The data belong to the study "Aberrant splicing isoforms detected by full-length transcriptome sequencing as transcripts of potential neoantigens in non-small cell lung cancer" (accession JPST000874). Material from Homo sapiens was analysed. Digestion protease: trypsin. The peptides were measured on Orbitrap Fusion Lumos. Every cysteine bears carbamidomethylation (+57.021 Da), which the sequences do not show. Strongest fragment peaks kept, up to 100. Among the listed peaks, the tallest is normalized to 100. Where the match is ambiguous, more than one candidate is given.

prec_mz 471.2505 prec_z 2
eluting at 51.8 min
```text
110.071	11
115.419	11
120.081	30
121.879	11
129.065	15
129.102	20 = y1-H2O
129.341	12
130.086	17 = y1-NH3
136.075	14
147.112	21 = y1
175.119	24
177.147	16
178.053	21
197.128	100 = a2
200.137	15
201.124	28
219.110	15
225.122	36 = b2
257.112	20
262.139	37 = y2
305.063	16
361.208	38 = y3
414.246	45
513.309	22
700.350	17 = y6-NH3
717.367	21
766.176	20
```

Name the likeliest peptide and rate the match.
(-17.03)-QIENIVDK, almost certain, 99%

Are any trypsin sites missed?
There are none.

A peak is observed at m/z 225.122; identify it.
At m/z 225.122: b2, corresponding to the first 2 residues (QI), charge 1+.